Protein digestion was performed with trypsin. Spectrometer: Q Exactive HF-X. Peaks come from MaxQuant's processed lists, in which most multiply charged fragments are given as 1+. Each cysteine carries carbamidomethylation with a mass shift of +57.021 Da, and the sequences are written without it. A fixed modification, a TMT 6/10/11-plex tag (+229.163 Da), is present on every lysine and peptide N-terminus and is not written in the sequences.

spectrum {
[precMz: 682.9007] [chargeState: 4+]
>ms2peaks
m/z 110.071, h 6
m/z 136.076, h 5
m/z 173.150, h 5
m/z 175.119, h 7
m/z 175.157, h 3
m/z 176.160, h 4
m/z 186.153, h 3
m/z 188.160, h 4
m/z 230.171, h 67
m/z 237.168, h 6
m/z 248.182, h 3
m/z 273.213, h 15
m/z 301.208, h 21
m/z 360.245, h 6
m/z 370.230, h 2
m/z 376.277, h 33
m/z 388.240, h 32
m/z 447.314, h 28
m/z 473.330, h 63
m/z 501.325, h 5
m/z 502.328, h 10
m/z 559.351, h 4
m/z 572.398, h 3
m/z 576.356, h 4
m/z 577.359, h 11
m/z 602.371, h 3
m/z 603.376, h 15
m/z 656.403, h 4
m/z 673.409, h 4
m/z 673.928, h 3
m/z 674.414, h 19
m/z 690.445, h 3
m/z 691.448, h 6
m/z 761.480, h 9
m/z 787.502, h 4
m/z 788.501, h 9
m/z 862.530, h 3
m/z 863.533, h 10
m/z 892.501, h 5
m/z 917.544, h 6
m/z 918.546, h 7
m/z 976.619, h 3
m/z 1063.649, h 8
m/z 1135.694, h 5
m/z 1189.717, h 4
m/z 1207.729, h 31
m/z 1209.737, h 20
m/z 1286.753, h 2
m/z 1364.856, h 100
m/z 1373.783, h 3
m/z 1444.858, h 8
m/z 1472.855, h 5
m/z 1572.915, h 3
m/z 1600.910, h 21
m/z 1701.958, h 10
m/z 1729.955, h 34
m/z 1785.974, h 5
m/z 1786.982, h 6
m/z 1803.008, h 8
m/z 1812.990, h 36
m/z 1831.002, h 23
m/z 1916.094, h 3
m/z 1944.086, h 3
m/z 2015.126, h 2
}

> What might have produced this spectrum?
TSKRPEESVQETLAAAVPK
Confidence: 0.99

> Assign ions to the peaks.
y1	376.277
y2	473.330
y2^2	237.168
y3	572.398
b7	1286.753
b8	1373.783
b9	1472.855
b10	1600.910
b11	1729.955
b12	1831.002
b13	1944.086
b14	2015.126
b12-18	1812.990
a9	1444.858
a10	1572.915
a11	1701.958
a12	1803.008
a13	1916.094
tag ion	230.171

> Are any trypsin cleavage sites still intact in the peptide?
1 (after K3).

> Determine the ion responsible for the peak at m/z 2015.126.
m/z 2015.126 is identified as b14, representing the first 14 residues (TSKRPEESVQETLA), charge 1+.